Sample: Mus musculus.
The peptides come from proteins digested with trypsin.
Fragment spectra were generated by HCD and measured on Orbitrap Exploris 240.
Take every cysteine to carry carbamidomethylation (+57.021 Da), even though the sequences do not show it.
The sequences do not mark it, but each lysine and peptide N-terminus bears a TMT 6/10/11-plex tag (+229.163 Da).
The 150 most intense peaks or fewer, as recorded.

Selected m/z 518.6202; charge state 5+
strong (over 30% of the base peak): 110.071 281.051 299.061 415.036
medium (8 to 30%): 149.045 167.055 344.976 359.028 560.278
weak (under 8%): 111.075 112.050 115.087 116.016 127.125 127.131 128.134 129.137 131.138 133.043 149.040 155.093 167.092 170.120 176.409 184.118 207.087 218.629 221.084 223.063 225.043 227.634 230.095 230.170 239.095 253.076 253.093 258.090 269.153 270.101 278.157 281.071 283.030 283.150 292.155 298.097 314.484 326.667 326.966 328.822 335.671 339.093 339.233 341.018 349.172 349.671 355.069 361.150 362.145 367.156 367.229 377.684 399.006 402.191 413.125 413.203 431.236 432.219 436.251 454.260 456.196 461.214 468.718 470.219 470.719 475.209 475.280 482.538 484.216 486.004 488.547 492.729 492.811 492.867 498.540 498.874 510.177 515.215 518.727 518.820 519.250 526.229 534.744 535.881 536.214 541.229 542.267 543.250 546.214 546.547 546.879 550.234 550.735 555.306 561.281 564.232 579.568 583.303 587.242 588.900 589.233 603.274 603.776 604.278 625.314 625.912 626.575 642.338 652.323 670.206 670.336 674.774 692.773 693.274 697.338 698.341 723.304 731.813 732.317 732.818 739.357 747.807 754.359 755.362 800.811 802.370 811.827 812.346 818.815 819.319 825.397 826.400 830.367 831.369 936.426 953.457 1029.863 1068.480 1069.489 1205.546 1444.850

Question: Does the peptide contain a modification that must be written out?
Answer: None to report.

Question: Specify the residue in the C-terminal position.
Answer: Glutamate, i.e. E.

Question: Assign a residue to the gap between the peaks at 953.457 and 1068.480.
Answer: The interval measures 115.023 and matches aspartate (D), residue mass 115.027.

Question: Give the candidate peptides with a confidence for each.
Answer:
1. HSESCHCPCHDQAGHQQRE | 0.99

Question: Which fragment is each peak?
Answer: 110.071 = immonium H, 111.075 = immonium H isotope, 127.125 = reporter ion, 127.131 = reporter ion, 128.134 = reporter ion, 129.137 = reporter ion, 131.138 = reporter ion, 133.043 = immonium C(cam), 184.118 = b1^2, 218.629 = b2-H2O^2, 227.634 = b2^2, 230.170 = whole tag, 283.150 = b3-H2O^2, 292.155 = b3^2, 326.667 = b4-H2O^2, 335.671 = b4^2, 339.233 = a1, 349.172 = y5^2, 349.671 = y5^2 isotope, 367.229 = b1, 377.684 = y6^2, 413.125 = int CHD, 413.203 = y7^2, 432.219 = y3, 436.251 = b2-H2O, 454.260 = b2, 468.718 = y8-NH3^2, 475.209 = b6-H2O^2, 484.216 = b6^2, 510.177 = int PCHD, 515.215 = p-NH3^5, 526.229 = y9-NH3^2, 534.744 = y9^2, 542.267 = y4-H2O, 543.250 = y4-NH3, 546.214 = b11^3, 546.547 = b11^3 isotope, 546.879 = b11^3 2nd isotope, 555.306 = a3, 560.278 = y4, 561.281 = y4 isotope, 564.232 = b7^2, 583.303 = b3, 587.242 = y14^3, 588.900 = b12^3, 589.233 = b12^3 isotope, 603.274 = y10^2, 603.776 = y10^2 isotope, 604.278 = y10^2 2nd isotope, 642.338 = a4, 652.323 = b4-H2O, 670.336 = b4, 674.774 = y11-NH3^2, 692.773 = b9^2, 693.274 = b9^2 isotope, 697.338 = y5, 698.341 = y5 isotope, 723.304 = y12-NH3^2, 731.813 = y12^2, 732.317 = y12^2 isotope, 732.818 = y12^2 2nd isotope, 754.359 = y6, 755.362 = y6 isotope, 802.370 = a5, 811.827 = y13^2, 818.815 = b11^2, 819.319 = b11^2 isotope, 825.397 = y7, 826.400 = y7 isotope, 830.367 = b5, 831.369 = b5 isotope, 936.426 = y8-NH3, 953.457 = y8, 1068.480 = y9, 1069.489 = y9 isotope, 1205.546 = y10

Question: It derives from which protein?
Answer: Filaggrin family member 2 (Flg2, A0AAA9WWH7), residues 5255 to 5273.

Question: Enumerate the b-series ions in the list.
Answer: b1, b2, b3, b4, b5, b6, b7, b9, b11 and b12.